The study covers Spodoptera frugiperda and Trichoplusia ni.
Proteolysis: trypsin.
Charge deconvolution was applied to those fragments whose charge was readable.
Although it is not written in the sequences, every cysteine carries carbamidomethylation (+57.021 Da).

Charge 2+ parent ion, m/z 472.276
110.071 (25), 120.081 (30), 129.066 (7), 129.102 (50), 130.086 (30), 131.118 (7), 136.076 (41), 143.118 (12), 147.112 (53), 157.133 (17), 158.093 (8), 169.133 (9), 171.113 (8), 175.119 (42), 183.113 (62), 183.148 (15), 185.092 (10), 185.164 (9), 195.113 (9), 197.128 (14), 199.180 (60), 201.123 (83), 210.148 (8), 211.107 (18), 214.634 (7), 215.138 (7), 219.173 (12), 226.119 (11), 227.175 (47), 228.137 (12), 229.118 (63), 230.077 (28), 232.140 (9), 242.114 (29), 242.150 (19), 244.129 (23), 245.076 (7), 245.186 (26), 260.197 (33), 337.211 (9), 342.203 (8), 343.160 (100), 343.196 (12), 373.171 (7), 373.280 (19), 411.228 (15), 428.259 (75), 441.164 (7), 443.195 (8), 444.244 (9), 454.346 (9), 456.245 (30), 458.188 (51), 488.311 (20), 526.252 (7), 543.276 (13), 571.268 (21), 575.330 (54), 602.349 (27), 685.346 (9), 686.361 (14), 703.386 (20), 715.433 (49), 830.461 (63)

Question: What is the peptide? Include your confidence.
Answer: LDLNDLIK, probability 0.99

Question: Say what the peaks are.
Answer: y1 = 147.112, y2 = 260.197, y3 = 373.280, y4 = 488.311, y5 = 602.349, y6 = 715.433, y7 = 830.461, b2 = 229.118, b3 = 342.203, b4 = 456.245, b5 = 571.268, y1-H2O = 129.102, y1-NH3 = 130.086, b2-H2O = 211.107, a2 = 201.123, a5 = 543.276, int DLN = 343.160, int DLND = 458.188

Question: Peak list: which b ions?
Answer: b2, b3, b4 and b5.